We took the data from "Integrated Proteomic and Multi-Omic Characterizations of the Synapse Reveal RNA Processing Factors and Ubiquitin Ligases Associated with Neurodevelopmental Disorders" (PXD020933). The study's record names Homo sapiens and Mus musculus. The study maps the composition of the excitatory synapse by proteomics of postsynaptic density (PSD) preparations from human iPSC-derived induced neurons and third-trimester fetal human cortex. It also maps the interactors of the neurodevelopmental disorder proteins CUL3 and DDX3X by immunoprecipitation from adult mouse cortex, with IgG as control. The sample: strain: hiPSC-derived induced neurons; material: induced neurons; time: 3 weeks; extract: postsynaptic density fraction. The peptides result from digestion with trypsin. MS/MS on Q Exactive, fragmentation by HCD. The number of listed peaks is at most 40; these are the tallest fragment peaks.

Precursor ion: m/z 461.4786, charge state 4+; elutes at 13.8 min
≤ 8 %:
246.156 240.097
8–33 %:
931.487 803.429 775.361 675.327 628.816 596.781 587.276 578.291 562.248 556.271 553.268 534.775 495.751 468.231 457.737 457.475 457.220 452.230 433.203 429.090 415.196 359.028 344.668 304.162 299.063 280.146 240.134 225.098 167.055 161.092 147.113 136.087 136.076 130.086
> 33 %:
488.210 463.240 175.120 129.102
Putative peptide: SRDEVTSHQKLEEER
Chance of being right: 99%
Mods: none | Molecular formula: C74H123N25O30 | Matched intensity: 50% | Backbone bonds with an ion: 11 of 14 | From protein: CAP-Gly domain-containing linker protein 1 (CLIP1, P30622) | Protein positions: 1189-1203 | Taxon: Homo sapiens
Ions assigned: y1 +R = 175.120, y2 +E = 304.162, y3 +E = 433.203, y4 +E = 562.248, y5 +L = 675.327, y6 +K = 803.429, y7 +Q = 931.487, y8++ +H = 534.775, y9++ +S = 578.291, y10++ +T = 628.816, b4 = 488.210, b5 +V = 587.276, b6++ +T = 344.668, b7 +S = 775.361, y3-H2O = 415.196, y7-NH3++ = 457.737, parent-NH3++++ = 457.220, int(SH) = 225.098